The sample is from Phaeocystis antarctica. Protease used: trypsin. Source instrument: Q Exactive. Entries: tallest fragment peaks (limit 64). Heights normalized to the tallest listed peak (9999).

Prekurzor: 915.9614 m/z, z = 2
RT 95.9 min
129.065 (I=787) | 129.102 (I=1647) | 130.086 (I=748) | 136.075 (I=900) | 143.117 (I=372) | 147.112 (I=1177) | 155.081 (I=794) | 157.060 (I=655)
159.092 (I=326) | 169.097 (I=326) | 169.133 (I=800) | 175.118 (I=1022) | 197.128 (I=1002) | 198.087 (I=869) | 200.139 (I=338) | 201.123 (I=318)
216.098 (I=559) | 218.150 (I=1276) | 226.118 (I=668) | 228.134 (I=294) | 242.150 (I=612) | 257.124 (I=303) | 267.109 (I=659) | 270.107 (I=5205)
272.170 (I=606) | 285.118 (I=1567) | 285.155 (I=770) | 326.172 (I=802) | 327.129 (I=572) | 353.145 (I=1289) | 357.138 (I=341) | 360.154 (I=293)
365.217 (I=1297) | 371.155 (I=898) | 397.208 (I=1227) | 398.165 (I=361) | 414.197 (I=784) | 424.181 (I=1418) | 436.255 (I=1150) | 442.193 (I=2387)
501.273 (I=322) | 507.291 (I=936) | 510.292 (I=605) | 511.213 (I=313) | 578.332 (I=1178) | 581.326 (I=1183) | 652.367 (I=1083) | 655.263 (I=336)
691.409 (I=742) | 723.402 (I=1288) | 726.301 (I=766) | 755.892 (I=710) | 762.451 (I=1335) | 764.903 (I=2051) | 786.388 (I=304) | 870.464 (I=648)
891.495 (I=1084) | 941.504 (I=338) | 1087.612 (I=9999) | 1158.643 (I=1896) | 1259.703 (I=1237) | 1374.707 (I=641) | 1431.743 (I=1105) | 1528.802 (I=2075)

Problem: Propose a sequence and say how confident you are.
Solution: AGSSPGDTAPVEALAAAFAK
Match confidence: 99%
Runners-up: none

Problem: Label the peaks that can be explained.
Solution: 129.065: b2 | 129.102: y1-H2O | 130.086: y1-NH3 | 147.112: y1 | 155.081: int(PG) | 169.097: int(AP) | 169.133: int(PV-CO) | 197.128: int(PV) | 198.087: b3-H2O | 200.139: y2-H2O | 201.123: y2-NH3 | 216.098: b3 | 218.150: y2 | 270.107: int(PGD) | 285.118: b4-H2O | 326.172: int(PVE) | 357.138: int(SPGD) | 365.217: y3 | 371.155: int(PGDT) | 397.208: int(APVE) | 436.255: y4 | 442.193: int(PGDTA) | 507.291: y5 | 510.292: int(PVEAL) | 578.332: y6 | 581.326: int(PVEALA) | 655.263: b8-H2O | 691.409: y7 | 726.301: b9-H2O | 755.892: y16-H2O++ | 762.451: y8 | 764.903: y16++ | 891.495: y9 | 1087.612: y11 | 1158.643: y12 | 1259.703: y13 | 1374.707: y14 | 1431.743: y15 | 1528.802: y16